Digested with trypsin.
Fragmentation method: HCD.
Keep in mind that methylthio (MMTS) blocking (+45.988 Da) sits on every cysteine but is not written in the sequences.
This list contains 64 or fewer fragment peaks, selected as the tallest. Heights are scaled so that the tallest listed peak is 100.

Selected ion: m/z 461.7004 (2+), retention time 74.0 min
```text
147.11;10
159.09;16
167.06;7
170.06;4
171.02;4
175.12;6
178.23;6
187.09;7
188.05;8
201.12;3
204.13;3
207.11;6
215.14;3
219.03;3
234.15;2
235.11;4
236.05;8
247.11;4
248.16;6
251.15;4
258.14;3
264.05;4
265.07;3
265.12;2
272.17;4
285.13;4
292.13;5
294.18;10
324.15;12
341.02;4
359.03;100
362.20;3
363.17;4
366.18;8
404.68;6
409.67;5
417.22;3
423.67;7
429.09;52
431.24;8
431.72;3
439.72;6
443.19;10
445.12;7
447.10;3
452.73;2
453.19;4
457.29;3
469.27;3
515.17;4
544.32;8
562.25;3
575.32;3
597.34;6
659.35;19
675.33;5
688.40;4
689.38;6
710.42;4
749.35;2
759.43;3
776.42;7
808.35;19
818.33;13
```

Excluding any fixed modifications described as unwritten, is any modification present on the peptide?
No reportable modification.

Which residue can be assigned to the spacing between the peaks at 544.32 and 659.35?
The gap is 115.03, which matches aspartate (D), residue mass 115.03.

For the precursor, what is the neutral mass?
921.386 Da, i.e. (m/z − 1.00728) × 2.

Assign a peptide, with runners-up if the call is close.
1) NCDLHFK | near certain

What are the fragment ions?
147.11 y1
294.18 y2
431.24 y3
544.32 y4
659.35 y5
808.35 y6
404.68 y6++
264.05 b2
236.05 a2
453.19 precursor-NH3++

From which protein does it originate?
Heterogeneous nuclear ribonucleoprotein U (Hnrnpu, Q8VEK3), residues 270 to 276; the same sequence is also encoded elsewhere (other genes: 1).

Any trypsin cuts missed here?
Zero missed sites.